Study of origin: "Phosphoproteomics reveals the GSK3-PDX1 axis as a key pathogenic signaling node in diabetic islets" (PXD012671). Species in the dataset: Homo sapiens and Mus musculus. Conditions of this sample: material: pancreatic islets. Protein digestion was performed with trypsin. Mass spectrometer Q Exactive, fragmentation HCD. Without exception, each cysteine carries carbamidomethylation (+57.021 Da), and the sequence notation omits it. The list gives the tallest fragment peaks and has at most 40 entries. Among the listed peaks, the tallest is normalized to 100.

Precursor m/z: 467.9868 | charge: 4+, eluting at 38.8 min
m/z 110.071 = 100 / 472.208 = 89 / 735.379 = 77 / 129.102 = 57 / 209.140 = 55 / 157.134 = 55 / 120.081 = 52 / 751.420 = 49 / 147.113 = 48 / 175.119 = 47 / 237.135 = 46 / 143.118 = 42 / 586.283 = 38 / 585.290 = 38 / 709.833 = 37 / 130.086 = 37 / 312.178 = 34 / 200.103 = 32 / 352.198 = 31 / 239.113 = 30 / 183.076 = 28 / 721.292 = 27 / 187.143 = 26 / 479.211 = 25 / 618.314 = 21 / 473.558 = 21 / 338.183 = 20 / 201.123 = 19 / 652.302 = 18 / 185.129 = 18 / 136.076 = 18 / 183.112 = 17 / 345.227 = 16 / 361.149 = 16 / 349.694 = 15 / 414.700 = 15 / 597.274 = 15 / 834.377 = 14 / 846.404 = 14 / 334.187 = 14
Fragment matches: y1 (175.119); y2 (312.178); y3 (472.208); y4 (585.290); y5^2 (349.694); y10^2 (597.274); y12^2 (709.833); y12^3 (473.558); b3 (352.198); b11^2 (586.283); y11-H2O^2 (652.302); b3-H2O (334.187); a2 (187.143); internal THV (338.183); immonium H (110.071)
Candidates, best first:
* LTHVPQGHDGELLCHR 99%
Error: +3.7 ppm
Intensity explained: 40%
Bonds covered: 8 of 15
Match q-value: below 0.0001
Protein match: Epididymis-specific alpha-mannosidase (MAN2B2, Q9Y2E5)
Position in protein: 684-699
Order not shown by the fragments: L1-H3, P5-Q6, G7-E11